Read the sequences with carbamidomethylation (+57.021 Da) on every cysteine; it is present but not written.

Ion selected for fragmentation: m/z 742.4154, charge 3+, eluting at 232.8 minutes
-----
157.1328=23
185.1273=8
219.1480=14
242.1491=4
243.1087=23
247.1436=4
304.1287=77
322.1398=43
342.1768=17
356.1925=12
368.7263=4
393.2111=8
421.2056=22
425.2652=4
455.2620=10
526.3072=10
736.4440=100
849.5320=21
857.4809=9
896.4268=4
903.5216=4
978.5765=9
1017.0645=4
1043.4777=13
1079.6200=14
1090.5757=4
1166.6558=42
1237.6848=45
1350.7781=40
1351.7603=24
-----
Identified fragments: 425.2652 = y3; 526.3072 = y4; 736.4440 = y6; 368.7263 = y6++; 849.5320 = y7; 978.5765 = y8; 1079.6200 = y9; 1166.6558 = y10; 1237.6848 = y11; 1350.7781 = y12; 322.1398 = b3; 421.2056 = b4; 304.1287 = b3-H2O; 1017.0645 = b19-H2O++; 393.2111 = a4; 157.1328 = internal LA-CO; 185.1273 = internal LA; 219.1480 = internal FV-CO; 243.1087 = internal NQ; 247.1436 = internal FV; 342.1768 = internal NQV; 356.1925 = internal LNQ; 455.2620 = internal VLNQ
What it could be: {"SSFVLNQVLASTELPLTHLR": "99%"}
Modified residues: none
Chemical formula: C100H165N27O30
Theoretical neutral mass: 2224.2216 Da
Backbone bonds with an ion: 11 of 19
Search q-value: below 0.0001
Protein: AsnC family transcriptional regulator (PP_4776, Q88DP7)
Organism: Pseudomonas putida

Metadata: The biological source of the sample is Pseudomonas putida KT2440. Conditions of this sample: strain: PaW85 (KT2440 isogenic); material: whole cells; genotype: truA deletion; medium: M9 glucose + casamino acids; time: mid-log phase. Proteolysis was carried out with trypsin. Spectra from LTQ Orbitrap XL.